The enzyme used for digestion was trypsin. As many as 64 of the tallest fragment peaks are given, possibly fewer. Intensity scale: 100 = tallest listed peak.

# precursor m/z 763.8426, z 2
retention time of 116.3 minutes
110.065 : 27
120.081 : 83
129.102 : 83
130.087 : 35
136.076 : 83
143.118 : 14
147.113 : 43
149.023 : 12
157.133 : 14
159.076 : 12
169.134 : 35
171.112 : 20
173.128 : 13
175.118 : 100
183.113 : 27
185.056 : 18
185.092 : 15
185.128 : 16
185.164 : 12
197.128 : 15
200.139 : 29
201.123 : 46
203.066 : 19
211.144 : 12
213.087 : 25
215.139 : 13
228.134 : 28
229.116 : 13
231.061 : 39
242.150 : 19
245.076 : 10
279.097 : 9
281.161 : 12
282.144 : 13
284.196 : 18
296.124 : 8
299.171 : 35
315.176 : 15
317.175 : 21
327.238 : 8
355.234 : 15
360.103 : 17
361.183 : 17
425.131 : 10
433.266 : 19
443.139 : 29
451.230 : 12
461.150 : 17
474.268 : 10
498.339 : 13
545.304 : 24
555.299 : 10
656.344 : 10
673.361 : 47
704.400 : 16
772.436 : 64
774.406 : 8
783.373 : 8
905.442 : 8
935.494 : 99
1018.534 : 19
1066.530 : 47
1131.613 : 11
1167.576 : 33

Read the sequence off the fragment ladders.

Charge 2+ and m/z 763.8426 put the neutral mass of the precursor at 1525.671 Da.

y-ion series, C-terminus onward, starting at 19.018 (water plus a proton):
y1 175.118: +156.100 = R
y? 361.183: +186.065 = possibly W, or A + D, or E + G
y? 474.268: +113.085 = L/I
y? 545.304: +71.036 = A
y? 673.361: +128.057 = Q
y? 772.436: +99.075 = V
y? 935.494: +163.058 = Y
y? 1066.530: +131.036 = M
y? 1167.576: +101.046 = T
Delta mass, final y ion to intact peptide (MH+): 359.10 = a stretch of undetermined residues

The b ions, taken from the N-terminus, build up from a proton (1.007):
b2 231.061: +230.054 = maybe D + D
b3 360.103: +129.042 = E
b4 461.150: +101.047 = T

Together the steps give [230.054 Da]ETMYVQAL[186.065 Da]R, with each open stretch written as its mass. Any L could be I.

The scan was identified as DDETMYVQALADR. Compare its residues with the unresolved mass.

230.054: DD, 230.054 by calculation
186.065: AD, 186.064 by calculation
Peptide mass: 1525.672 Da (calculated).

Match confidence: near certain
Peaks accounted for: {"175.118": "y1", "935.494": "y8", "136.076": "Imm-Y", "772.436": "y7", "673.361": "y6", "1066.530": "y9", "231.061": "b2", "299.171": "int VQA", "1167.576": "y10", "200.139": "int VQ-CO", "443.139": "b4-H2O", "228.134": "int VQ", "545.304": "y5", "203.066": "a2", "360.103": "b3", "461.150": "b4", "361.183": "y3", "185.128": "int AL", "157.133": "int AL-CO", "245.076": "int DE", "474.268": "y4"}